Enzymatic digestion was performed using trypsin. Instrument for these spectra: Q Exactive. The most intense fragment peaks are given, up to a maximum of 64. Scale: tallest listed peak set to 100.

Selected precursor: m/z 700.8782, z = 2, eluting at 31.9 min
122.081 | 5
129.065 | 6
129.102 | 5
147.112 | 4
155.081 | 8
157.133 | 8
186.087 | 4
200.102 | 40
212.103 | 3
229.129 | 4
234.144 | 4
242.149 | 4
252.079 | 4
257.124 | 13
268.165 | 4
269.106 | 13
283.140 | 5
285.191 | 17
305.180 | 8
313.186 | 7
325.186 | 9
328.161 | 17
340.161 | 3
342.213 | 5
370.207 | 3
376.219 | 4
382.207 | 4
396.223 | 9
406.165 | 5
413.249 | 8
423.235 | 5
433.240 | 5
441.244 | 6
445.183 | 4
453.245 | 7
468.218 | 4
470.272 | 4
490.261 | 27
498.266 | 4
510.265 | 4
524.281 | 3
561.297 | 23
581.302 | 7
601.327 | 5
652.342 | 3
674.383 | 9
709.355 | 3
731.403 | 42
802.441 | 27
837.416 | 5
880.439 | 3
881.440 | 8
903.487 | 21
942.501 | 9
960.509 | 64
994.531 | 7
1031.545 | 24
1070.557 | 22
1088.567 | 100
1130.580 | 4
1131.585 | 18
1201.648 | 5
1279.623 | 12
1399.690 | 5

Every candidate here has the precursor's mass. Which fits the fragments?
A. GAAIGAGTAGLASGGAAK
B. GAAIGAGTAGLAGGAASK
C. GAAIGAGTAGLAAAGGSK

B.

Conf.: 0.99
Annotated peaks: 1088.567 is y14 | 960.509 is y12 | 731.403 is y9 | 200.102 is b3 | 490.261 is y6 | 802.441 is y10 | 1031.545 is y13 | 561.297 is y7 | 1070.557 is y14-H2O | 903.487 is y11 | 285.191 is a4 | 257.124 is internal AGGA | 674.383 is y8 | 942.501 is y12-H2O | 305.180 is y3 | 413.249 is a6 | 313.186 is b4 | 581.302 is b8-H2O | 441.244 is b6 | 129.065 is b2 | 1201.648 is y15 | 433.240 is y5 | 342.213 is a5 | 129.102 is y1-H2O | 423.235 is b6-H2O | 601.327 is y15 2+ | 234.144 is y2 | 376.219 is y4 | 498.266 is b7 | 470.272 is a7 | 186.087 is internal GAG | 242.149 is internal AIG | 147.112 is y1 | 370.207 is b5 | 709.355 is b10-H2O | 652.342 is b9-H2O